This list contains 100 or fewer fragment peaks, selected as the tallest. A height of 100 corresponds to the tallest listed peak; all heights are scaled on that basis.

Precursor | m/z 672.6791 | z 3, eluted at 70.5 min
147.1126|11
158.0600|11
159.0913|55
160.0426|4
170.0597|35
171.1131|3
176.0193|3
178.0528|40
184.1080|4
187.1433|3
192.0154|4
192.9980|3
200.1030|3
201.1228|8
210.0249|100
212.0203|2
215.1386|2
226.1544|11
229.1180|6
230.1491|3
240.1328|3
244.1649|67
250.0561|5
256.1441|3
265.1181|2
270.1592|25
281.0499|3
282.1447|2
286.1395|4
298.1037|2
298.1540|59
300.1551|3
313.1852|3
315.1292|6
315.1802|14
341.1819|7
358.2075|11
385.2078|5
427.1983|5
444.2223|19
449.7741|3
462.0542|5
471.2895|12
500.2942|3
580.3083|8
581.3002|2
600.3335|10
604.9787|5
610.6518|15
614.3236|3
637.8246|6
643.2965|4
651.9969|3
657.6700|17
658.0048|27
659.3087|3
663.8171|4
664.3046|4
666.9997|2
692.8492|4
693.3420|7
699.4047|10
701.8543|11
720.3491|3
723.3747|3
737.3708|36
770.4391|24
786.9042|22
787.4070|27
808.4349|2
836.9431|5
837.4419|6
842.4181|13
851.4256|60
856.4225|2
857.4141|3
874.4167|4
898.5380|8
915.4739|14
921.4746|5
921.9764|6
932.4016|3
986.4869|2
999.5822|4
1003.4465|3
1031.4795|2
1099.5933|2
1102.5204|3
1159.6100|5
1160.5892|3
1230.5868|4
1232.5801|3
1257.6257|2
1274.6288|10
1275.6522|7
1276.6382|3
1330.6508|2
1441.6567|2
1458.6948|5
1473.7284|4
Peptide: WKEVAQDC(+57.02)TKAVELNPK
Certainty: 99%
Mods: carbamidomethylation on C8 | Monoisotopic mass: 2015.0146 Da | Matched intensity: 59% | Backbone bonds with an ion: 16 of 16 | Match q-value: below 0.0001 | Stretches of unproven order: none
Assigned peaks:
  147.1126 y1
  159.0913 imm W
  171.1131 internal VA
  200.1030 internal AQ
  201.1228 internal EV-CO
  226.1544 y2-H2O
  229.1180 internal EV
  230.1491 internal TK
  244.1649 y2
  282.1447 internal EVA-H2O
  298.1540 b2-NH3
  300.1551 internal EVA
  315.1292 internal AQD
  315.1802 b2
  341.1819 y3-NH3
  358.2075 y3
  427.1983 b3-NH3
  444.2223 b3
  449.7741 y8++
  471.2895 y4
  500.2942 y9++
  580.3083 y10++
  600.3335 y5
  610.6518 y16+++
  614.3236 b5
  637.8246 y11++
  659.3087 b11++
  666.9997 prec-NH3+++
  692.8492 y12-H2O++
  693.3420 y12-NH3++
  699.4047 y6
  701.8543 y12++
  737.3708 y13++
  770.4391 y7
  786.9042 y14++
  787.4070 y14++ 13C
  842.4181 y15-H2O++
  851.4256 y15++
  857.4141 b7
  898.5380 y8
  915.4739 y16++
  999.5822 y9
  1159.6100 y10
  1274.6288 y11
  1473.7284 y13

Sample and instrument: The study covers Homo sapiens and Mus musculus. Proteins were proteolysed with trypsin. MS instrument: Q Exactive.